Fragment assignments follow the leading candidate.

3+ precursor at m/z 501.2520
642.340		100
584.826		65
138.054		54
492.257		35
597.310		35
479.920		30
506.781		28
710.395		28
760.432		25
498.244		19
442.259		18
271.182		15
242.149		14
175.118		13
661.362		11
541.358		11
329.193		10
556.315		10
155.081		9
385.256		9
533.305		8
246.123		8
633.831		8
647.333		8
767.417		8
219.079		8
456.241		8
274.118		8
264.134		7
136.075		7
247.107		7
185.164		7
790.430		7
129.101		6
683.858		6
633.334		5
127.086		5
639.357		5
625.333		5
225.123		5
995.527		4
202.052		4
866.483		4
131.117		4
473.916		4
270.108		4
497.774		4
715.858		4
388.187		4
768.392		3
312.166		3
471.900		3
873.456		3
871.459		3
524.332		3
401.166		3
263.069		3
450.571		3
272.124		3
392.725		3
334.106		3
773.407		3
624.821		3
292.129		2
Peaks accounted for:
* 175.118 = y1
* 385.256 = y3
* 541.358 = y4
* 271.182 = y4(2+)
* 392.725 = y6(2+)
* 442.259 = y7(2+)
* 506.781 = y8(2+)
* 556.315 = y9(2+)
* 584.826 = y10(2+)
* 642.340 = y11(2+)
* 715.858 = y12(2+)
* 219.079 = b2
* 334.106 = b3
* 524.332 = y4-NH3
* 639.357 = y5-NH3
* 767.417 = y6-NH3
* 866.483 = y7-NH3
* 995.527 = y8-NH3
* 497.774 = y8-H2O(2+)
* 633.334 = y11-H2O(2+)
* 633.831 = y11-NH3(2+)
* 683.858 = y12-CH4SO(2+)
* 155.081 = b2-CH4SO
* 270.108 = b3-CH4SO
* 479.920 = parent-CH4SO(3+)
* 263.069 = internal M(+15.99)N(+0.98)
* 272.124 = internal N(+0.98)GV
* 401.166 = internal N(+0.98)GVE
Sequence: AM(+15.99)N(+0.98)GVEVQDRPLR (0.99)
Molecular formula: C61H104N20O22S | Monoisotopic mass: 1500.7355 Da | Cleavages seen: 10 of 12 | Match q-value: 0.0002 | Measured neutral mass: 1500.734 Da | Residues whose order the peaks leave open: Q8-D9, P11-L12

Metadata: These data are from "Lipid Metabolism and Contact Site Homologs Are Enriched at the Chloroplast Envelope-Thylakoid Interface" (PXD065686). The origin of the sample is Lathyrus oleraceus. Conditions of this sample: material: chloroplast membrane fraction; extract: sucrose gradient membrane fraction, in-gel tryptic digest. Proteins were digested with trypsin. Spectra were acquired on Orbitrap Eclipse.